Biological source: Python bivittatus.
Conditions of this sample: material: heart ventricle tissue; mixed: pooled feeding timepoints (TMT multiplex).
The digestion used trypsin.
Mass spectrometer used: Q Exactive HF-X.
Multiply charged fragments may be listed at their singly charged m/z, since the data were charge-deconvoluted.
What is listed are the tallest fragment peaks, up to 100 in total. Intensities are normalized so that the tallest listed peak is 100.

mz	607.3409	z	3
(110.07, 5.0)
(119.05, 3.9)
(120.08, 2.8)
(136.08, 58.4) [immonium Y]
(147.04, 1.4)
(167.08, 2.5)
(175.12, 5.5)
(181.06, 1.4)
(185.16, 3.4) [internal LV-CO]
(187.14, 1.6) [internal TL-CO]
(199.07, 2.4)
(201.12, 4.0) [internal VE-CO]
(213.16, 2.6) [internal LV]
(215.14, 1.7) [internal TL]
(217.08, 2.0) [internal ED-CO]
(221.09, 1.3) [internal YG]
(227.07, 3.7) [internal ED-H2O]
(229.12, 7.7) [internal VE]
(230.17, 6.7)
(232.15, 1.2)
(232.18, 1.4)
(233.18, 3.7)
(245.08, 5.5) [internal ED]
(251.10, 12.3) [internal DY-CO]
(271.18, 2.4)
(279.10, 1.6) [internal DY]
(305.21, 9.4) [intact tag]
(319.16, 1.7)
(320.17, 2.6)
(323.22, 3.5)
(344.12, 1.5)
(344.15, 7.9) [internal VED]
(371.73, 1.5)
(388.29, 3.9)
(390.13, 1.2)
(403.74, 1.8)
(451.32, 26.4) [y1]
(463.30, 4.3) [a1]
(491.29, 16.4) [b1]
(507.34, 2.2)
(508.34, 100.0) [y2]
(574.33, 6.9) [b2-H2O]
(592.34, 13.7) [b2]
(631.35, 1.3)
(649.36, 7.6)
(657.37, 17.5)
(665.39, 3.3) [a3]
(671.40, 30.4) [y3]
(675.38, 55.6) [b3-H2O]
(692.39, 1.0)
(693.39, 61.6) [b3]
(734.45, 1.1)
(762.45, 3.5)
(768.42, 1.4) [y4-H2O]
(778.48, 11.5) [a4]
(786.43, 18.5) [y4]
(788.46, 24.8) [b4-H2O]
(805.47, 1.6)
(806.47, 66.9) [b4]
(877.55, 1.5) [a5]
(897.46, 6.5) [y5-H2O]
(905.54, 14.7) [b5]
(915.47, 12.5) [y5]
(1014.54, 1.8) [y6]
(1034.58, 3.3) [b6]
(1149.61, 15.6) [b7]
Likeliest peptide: (tmtpro)-WTTLVEDYGK(tmtpro)
Estimated confidence: secure, 99%
Also possible: none found
Mods: a TMTpro tag on the N-terminus and a TMTpro tag on K10
Elemental formula: C72[13C]14H132N14[15N]4O24
Monoisotopic mass: 1819.0013 Da
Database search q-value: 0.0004
From protein: 26S proteasome non-ATPase regulatory subunit 12 (PSMD12, A0A9F2WCP9)
Position in protein: 317-326
Organism: Python bivittatus
Residues whose order the peaks leave open: none